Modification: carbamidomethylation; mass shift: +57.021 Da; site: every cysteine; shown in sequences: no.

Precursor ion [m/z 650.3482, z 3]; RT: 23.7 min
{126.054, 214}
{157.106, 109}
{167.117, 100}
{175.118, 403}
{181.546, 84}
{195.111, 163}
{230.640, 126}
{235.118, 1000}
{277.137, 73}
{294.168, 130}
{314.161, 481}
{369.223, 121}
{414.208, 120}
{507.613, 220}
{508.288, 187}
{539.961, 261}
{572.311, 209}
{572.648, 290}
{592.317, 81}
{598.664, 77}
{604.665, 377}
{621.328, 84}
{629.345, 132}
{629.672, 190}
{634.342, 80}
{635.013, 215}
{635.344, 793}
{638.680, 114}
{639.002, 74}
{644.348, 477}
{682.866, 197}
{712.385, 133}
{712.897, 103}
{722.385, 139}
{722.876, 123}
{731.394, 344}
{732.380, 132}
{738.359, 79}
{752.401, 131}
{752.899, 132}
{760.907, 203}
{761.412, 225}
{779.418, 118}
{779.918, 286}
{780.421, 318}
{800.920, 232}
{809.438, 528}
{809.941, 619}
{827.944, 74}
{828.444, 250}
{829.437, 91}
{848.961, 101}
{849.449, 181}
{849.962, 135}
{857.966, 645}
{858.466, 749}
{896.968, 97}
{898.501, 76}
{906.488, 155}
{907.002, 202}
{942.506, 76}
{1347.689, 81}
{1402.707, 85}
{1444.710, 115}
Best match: unidentified
Observed mass: 1948.023 Da

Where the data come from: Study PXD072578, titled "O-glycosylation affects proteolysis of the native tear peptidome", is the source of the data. In terms of species, the sample is from Homo sapiens. Sample details: material: tear fluid; extract: endogenous peptides (10 kDa filtrate). Digestion: none; peptides measured without protease treatment. Acquisition: HCD on Orbitrap Eclipse.